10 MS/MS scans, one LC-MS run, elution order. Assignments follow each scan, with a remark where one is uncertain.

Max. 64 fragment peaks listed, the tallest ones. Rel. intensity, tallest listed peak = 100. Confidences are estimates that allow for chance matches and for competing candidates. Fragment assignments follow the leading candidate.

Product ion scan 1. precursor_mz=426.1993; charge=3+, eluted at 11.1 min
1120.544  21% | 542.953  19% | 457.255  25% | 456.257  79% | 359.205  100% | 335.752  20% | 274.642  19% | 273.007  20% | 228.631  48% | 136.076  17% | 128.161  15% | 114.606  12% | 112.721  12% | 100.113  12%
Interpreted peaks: y4^2+ = 228.631, y3 = 359.205, y4 = 456.257
Sequence: M[Oxidation]KVESDDPPSR
Match confidence: tentative, 60%

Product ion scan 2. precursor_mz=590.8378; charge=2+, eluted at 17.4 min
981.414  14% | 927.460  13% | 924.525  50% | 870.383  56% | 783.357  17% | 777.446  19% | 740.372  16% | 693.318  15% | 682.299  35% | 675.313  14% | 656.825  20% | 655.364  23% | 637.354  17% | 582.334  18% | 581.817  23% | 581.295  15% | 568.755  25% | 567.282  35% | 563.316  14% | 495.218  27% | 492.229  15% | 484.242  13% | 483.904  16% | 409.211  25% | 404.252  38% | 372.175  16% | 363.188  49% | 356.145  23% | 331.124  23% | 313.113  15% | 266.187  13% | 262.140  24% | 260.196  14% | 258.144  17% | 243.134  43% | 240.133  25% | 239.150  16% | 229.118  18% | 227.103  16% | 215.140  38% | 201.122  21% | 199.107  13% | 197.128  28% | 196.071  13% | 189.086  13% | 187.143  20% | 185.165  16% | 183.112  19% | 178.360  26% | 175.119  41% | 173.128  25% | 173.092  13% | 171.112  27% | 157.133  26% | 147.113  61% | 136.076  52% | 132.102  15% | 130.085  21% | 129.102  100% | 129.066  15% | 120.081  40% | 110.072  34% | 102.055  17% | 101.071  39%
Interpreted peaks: a1 = 101.071, immonium F = 120.081, y1 = 175.119, b2-H2O = 239.150, b2-NH3 = 240.133, y5 = 563.316, precursor-NH3^2+ = 582.334, y7 = 777.446, y8 = 924.525
Sequence: QKFTLTSISR
Match confidence: good, 90%

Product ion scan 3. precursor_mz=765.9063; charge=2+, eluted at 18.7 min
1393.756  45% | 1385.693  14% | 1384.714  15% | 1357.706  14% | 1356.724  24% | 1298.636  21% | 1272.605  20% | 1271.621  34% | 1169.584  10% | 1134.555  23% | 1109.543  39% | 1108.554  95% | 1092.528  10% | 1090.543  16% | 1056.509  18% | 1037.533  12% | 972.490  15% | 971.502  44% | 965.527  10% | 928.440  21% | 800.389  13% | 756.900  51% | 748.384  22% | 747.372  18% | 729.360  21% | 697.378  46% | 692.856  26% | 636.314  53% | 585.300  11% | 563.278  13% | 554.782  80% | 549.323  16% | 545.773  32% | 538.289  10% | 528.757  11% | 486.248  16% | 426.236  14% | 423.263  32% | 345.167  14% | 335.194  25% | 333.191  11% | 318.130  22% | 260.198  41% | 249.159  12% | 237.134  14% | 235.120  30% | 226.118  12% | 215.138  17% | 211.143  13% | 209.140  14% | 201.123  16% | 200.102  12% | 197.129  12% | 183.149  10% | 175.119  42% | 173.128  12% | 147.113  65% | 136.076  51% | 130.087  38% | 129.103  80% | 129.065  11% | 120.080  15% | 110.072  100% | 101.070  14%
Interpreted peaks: immonium Q = 101.070, immonium H = 110.072, y1-H2O = 129.103, y1-NH3 = 130.087, immonium Y = 136.076, y1 = 147.113, int(TL-H2O) = 197.129, int(TL) = 215.138, int(PQ) = 226.118, b2 = 235.120, y2 = 260.198, b3-H2O = 345.167, y3 = 423.263, y4 = 538.289, b9-H2O^2+ = 545.773, b9^2+ = 554.782, b10^2+ = 636.314, b11^2+ = 692.856, y11^2+ = 697.378, precursor-H2O^2+ = 756.900, b9-H2O = 1090.543, b9 = 1108.554, b10 = 1271.621, b11 = 1384.714, y11 = 1393.756
Sequence: HPQRPYTLDYLK
Match confidence: firm, 99%

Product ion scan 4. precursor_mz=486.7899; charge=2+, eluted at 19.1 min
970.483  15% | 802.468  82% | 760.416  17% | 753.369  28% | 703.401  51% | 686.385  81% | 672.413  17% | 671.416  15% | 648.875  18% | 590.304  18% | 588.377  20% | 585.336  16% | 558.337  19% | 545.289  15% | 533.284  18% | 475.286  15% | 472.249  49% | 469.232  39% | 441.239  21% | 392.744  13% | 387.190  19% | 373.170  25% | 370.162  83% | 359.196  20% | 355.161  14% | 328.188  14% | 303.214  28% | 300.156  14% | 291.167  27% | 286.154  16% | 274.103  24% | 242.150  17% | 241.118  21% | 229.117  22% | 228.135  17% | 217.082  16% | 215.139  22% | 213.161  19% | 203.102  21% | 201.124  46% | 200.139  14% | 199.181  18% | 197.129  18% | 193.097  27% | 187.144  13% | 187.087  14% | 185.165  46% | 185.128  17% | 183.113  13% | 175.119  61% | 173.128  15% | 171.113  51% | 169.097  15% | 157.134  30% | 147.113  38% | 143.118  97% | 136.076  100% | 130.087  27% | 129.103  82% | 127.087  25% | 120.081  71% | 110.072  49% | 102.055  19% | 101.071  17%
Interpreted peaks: y1-H2O = 129.103, y1-NH3 = 130.087, a2 = 143.118, y1 = 147.113, b2 = 171.113, y3 = 291.167, int(DLA) = 300.156, int(VDL) = 328.188, y5 = 475.286, y6 = 588.377, y7 = 703.401, y8 = 802.468
Sequence: AVVDLALSGK
Match confidence: firm, 99%

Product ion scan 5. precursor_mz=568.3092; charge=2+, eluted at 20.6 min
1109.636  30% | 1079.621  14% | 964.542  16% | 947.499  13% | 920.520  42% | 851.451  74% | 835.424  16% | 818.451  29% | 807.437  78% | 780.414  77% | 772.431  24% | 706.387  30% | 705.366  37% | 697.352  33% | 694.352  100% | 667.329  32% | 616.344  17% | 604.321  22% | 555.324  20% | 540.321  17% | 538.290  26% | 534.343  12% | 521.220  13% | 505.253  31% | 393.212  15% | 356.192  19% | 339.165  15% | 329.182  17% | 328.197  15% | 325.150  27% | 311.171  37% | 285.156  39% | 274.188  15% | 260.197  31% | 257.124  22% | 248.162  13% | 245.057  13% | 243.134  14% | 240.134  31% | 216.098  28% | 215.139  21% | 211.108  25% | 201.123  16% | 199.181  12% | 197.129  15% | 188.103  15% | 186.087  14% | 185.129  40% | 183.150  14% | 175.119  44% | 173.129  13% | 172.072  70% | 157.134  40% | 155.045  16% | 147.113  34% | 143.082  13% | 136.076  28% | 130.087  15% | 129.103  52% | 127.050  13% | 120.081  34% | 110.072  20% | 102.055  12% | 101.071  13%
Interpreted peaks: immonium E = 102.055, immonium Y = 136.076, y1 = 175.119, a2 = 188.103, b2 = 216.098, y2 = 274.188, b3-H2O = 311.171, y3-NH3 = 328.197, b3 = 329.182, y6-NH3^2+ = 339.165, y6 = 694.352, y7 = 807.437, y8 = 920.520
Sequence: NTLLGEYAVR
Match confidence: firm, 99%

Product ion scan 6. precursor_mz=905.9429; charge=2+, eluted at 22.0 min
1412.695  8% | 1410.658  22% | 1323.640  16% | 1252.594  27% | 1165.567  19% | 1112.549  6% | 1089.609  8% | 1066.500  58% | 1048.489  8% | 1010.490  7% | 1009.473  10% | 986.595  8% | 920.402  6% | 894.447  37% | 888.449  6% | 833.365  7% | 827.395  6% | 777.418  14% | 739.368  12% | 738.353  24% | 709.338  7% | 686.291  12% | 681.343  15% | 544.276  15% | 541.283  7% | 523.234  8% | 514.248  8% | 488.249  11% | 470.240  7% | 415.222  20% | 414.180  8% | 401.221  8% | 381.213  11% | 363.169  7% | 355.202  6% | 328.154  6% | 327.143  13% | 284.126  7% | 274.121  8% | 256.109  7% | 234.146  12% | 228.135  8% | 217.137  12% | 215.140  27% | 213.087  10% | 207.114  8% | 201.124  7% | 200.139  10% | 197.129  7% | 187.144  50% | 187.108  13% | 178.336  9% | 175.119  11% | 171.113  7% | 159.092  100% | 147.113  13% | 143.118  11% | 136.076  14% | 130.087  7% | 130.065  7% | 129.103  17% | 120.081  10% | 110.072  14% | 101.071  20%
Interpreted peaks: immonium H = 110.072, immonium F = 120.081, y1-H2O = 129.103, y1-NH3 = 130.087, immonium Y = 136.076, y1 = 147.113, immonium W = 159.092, int(SV) = 187.108, a2 = 187.144, b2-H2O = 197.129, b2 = 215.140, y2 = 234.146, int(WS-H2O) = 256.109, int(WS) = 274.121, y3 = 381.213, b3 = 401.221, b4-H2O = 470.240, b4 = 488.249, b5-H2O = 541.283, y4 = 544.276, y5 = 681.343, y6 = 738.353, y8 = 894.447, y9 = 1009.473, y10-H2O = 1048.489, y10 = 1066.500, b12-H2O = 1112.549, y11 = 1165.567, y12 = 1252.594, y13 = 1323.640, y14 = 1410.658
Sequence: TLWSASVGDGVGHYFSK
Match confidence: firm, 99%

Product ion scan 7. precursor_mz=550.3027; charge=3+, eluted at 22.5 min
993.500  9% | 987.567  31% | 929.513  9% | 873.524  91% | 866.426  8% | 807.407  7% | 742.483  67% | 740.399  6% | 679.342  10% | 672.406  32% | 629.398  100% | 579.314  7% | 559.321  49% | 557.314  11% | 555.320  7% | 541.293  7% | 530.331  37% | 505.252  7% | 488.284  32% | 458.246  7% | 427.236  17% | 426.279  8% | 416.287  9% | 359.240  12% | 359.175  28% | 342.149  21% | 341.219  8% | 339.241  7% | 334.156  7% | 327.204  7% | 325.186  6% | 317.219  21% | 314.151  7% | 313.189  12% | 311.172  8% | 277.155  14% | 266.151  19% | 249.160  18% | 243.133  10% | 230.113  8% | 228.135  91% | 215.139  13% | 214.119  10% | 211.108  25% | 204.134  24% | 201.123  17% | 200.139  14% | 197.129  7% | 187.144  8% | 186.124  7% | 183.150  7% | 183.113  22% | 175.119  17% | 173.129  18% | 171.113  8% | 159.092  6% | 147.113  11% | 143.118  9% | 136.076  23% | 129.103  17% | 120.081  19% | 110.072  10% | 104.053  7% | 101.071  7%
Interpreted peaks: immonium Q = 101.071, immonium M = 104.053, a2 = 173.129, y1 = 175.119, b2-H2O = 183.113, b2 = 201.123, b3-H2O = 311.172, y3 = 359.240, y4 = 488.284, y5 = 559.321, y6 = 672.406, y9-CH4SO = 929.513, y9 = 993.500
Sequence: VTQLTLSSM[Oxidation]LAEAIR
Match confidence: firm, 99%

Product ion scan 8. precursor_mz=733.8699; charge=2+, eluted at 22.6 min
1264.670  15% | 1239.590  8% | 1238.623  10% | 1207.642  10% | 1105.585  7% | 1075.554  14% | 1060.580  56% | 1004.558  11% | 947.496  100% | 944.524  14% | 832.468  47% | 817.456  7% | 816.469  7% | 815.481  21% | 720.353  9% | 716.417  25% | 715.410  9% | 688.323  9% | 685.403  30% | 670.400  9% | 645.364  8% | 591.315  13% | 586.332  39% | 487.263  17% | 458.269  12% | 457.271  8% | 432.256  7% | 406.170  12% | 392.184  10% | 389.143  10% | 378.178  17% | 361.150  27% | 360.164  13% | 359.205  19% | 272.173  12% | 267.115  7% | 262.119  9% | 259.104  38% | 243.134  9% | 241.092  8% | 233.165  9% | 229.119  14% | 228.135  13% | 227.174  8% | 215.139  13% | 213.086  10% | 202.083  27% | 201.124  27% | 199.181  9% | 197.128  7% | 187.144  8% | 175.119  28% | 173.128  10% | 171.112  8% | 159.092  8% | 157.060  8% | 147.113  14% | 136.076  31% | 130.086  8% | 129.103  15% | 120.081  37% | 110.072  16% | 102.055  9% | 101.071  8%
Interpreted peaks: immonium E = 102.055, immonium Y = 136.076, y1 = 175.119, a2 = 201.124, b2 = 229.119, b3 = 392.184, y4 = 432.256, y6 = 645.364, y7 = 716.417, y8 = 815.481, y9 = 944.524, y10 = 1075.554, y11 = 1238.623
Sequence: DIYMEVANVSIGR
Match confidence: firm, 99%

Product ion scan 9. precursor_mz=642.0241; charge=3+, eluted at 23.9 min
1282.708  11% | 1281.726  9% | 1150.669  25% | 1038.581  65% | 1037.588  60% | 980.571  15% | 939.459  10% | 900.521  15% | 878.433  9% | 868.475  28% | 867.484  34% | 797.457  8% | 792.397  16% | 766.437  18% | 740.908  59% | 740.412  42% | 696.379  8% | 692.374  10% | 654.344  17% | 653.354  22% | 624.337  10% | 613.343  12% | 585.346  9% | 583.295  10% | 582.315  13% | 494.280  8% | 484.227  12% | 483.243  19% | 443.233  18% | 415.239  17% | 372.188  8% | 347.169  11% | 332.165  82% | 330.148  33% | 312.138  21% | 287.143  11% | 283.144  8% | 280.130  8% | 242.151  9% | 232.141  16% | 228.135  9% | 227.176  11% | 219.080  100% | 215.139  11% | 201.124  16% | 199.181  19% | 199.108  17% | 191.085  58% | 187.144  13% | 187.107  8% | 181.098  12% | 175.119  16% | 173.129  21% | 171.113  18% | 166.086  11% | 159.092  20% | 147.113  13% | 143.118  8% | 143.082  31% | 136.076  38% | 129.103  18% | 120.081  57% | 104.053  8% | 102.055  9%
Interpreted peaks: immonium M = 104.053, int(IG-CO) = 143.118, int(IG) = 171.113, y1 = 175.119, int(PT-H2O) = 181.098, int(LT-CO) = 187.144, a2 = 191.085, int(PT) = 199.108, int(II-CO) = 199.181, int(LT) = 215.139, b2 = 219.080, int(II) = 227.176, y2 = 232.141, y5-NH3^2+ = 283.144, int(PTM-H2O) = 312.138, int(PTM) = 330.148, b3 = 332.165, int(MIGL) = 415.239, int(IPTM) = 443.233, y4 = 483.243, y5 = 582.315, int(PTMIGL) = 613.343, y6 = 653.354, y14^2+ = 740.412, y14^2+ iso1 = 740.908, y7 = 766.437, y8 = 867.484, y9 = 980.571, y10 = 1037.588, y11 = 1150.669, y12 = 1281.726
Sequence: SMIIPTMIGLTIAVHNGR
Match confidence: firm, 99%

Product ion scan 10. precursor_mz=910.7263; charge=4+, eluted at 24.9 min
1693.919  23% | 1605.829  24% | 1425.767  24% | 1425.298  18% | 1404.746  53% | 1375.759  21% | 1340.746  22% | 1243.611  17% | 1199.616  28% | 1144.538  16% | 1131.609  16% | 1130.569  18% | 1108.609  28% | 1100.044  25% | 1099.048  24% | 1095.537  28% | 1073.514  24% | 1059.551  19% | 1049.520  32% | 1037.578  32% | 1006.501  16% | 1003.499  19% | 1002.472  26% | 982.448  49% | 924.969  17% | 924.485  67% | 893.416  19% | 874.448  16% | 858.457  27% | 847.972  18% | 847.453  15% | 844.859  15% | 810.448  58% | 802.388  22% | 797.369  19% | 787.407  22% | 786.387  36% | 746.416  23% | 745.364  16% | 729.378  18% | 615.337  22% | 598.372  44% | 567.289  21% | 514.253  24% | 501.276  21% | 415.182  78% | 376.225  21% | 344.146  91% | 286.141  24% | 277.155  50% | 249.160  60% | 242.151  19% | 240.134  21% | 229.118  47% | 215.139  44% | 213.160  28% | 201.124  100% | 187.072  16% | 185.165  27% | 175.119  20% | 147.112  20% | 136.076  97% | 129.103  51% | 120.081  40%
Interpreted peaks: y1-H2O = 129.103, immonium Y = 136.076, y1 = 147.112, y2-NH3 = 201.124, int(ALG) = 242.151, a2 = 249.160, b2 = 277.155, b7 = 746.416, y7 = 797.369, y17^2+ = 924.485, y9 = 982.448, y19^2+ = 1049.520, y10 = 1095.537, y20^2+ = 1099.048, b11 = 1130.569, y13 = 1404.746, b14-H2O = 1425.767
Sequence: YLEALGVQAGQLSIVSYGEEKPLVLGQSEEAYAK
Match confidence: good, 90%

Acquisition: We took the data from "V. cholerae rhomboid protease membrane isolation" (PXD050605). The sample originates from Vibrio cholerae O1 biovar El Tor str. N16961. Sample conditions: strain: N16961; material: membrane fraction; fraction: gel band 10. Protease for the digest: trypsin. Acquisition instrument: Orbitrap Fusion Lumos.